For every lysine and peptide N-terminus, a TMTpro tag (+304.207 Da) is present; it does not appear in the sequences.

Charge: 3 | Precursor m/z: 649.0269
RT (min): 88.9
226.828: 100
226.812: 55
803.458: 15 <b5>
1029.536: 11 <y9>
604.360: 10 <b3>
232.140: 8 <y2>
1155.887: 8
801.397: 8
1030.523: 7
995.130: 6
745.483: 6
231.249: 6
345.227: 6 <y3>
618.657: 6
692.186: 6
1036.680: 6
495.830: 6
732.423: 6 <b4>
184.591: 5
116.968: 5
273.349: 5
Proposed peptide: EVAQAIGQLEQELGR 90%
Modified residues: only the fixed ones
Elemental formula: C77[13C]7H142N22[15N]2O28
Calculated mass: 1944.0601 Da
Error: -0.6 ppm
Matched intensity: 19%
Backbone bonds with an ion: 6 of 14
Measured neutral mass: 1944.059 Da

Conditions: Digestion of the proteins employed trypsin. The mass spectrometer was Orbitrap Fusion Lumos.